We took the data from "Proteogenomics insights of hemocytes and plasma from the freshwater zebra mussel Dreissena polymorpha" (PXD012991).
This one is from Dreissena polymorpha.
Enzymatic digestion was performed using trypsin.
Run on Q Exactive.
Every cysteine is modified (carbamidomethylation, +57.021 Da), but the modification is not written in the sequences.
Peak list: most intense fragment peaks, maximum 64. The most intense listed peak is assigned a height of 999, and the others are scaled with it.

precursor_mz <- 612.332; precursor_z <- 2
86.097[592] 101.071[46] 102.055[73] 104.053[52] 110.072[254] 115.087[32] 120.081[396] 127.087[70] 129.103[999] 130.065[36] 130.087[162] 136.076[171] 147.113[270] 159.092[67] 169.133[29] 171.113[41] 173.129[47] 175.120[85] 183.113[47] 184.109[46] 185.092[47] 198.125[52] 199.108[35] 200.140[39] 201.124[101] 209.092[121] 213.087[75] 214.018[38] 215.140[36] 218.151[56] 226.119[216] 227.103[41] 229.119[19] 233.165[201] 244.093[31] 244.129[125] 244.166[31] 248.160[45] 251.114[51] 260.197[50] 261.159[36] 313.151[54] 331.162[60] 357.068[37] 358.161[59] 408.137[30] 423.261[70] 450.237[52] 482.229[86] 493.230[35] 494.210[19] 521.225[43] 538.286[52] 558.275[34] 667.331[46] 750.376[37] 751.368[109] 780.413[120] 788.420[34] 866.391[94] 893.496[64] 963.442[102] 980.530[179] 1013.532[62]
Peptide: DKSILEDYIK (99%)
Mods: none | Formula: C55H90N12O19 | Calculated monoisotopic mass: 1222.6445 Da | Explained intensity: 54% | Backbone bonds with an ion: 8 of 9 | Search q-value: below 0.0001 | Neutral mass: 1222.649 Da
Ions assigned:
86.097[592](Imm-L/I) 101.071[46](unassigned) 102.055[73](Imm-E) 104.053[52](unassigned) 110.072[254](unassigned) 115.087[32](unassigned) 120.081[396](unassigned) 127.087[70](unassigned) 129.103[999](y1-H2O) 130.065[36](unassigned) 130.087[162](y1-NH3) 136.076[171](Imm-Y) 147.113[270](y1) 159.092[67](unassigned) 169.133[29](unassigned) 171.113[41](unassigned) 173.129[47](unassigned) 175.120[85](unassigned) 183.113[47](unassigned) 184.109[46](unassigned) 185.092[47](unassigned) 198.125[52](unassigned) 199.108[35](unassigned) 200.140[39](unassigned) 201.124[101](unassigned) 209.092[121](unassigned) 213.087[75](unassigned) 214.018[38](unassigned) 215.140[36](unassigned) 218.151[56](unassigned) 226.119[216](b2-H2O) 227.103[41](b2-NH3) 229.119[19](unassigned) 233.165[201](unassigned) 244.093[31](unassigned) 244.129[125](b2) 244.166[31](unassigned) 248.160[45](unassigned) 251.114[51](unassigned) 260.197[50](y2) 261.159[36](unassigned) 313.151[54](b3-H2O) 331.162[60](b3) 357.068[37](unassigned) 358.161[59](internal LED) 408.137[30](internal EDY) 423.261[70](y3) 450.237[52](unassigned) 482.229[86](unassigned) 493.230[35](unassigned) 494.210[19](unassigned) 521.225[43](internal LEDY) 538.286[52](y4) 558.275[34](unassigned) 667.331[46](y5) 750.376[37](unassigned) 751.368[109](unassigned) 780.413[120](y6) 788.420[34](unassigned) 866.391[94](unassigned) 893.496[64](y7) 963.442[102](unassigned) 980.530[179](y8) 1013.532[62](unassigned)
Further peaks fit a co-eluting peptide: LFPDSVDAMTK/2 at m/z 612.30, with 248.160 y2; 261.159 b2; 450.237 y4; 751.368 y7; 866.391 y8; 963.442 y9